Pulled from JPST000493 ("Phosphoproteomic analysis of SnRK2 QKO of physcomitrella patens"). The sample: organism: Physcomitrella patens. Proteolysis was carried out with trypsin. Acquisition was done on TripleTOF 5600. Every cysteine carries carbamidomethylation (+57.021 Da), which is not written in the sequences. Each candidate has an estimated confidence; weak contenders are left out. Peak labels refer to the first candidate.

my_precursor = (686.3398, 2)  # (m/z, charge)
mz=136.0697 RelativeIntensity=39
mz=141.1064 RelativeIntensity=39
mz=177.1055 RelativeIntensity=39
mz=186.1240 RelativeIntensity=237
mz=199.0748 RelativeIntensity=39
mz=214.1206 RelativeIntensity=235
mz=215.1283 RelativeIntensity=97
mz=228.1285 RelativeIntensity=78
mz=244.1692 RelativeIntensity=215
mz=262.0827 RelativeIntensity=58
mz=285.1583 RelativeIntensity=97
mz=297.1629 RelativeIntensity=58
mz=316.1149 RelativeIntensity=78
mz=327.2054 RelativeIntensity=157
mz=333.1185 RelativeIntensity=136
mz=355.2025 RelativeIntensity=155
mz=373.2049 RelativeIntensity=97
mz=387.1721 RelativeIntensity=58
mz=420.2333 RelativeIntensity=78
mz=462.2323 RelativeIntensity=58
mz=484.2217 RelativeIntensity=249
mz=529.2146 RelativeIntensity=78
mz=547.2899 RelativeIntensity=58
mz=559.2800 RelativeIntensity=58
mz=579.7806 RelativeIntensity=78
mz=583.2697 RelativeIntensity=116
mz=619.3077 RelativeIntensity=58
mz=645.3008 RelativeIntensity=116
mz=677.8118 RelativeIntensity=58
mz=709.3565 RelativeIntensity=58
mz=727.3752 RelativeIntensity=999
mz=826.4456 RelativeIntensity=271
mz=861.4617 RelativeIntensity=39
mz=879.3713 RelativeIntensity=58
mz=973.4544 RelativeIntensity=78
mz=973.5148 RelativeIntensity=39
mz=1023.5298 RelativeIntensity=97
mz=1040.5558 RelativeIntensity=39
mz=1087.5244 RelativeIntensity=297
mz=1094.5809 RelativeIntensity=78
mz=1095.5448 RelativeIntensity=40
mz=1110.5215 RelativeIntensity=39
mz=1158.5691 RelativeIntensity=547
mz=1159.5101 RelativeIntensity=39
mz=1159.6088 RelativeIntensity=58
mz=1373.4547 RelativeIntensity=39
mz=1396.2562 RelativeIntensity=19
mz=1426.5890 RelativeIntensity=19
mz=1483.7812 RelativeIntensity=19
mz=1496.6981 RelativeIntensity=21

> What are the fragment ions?
244.1692 y2
373.2049 y3
559.2800 y4
727.3752 y6
826.4456 y7
1087.5244 y9
1158.5691 y10
579.7806 y10^2
214.1206 b2
285.1583 b3
645.3008 b6
355.2025 y3-18
709.3565 y6-18
1023.5298 y9-64
529.2146 b5-17
1110.5215 b10-18
186.1240 a2
484.2217 internal PAWE

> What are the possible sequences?
NVANM(+15.99)VPAWEPK (0.99)

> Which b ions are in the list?
b2, b3 and b6.

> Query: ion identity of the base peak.
The ion observed at m/z 727.3752 is y6. It represents the last 6 residues (PAWEPK), charge 1+.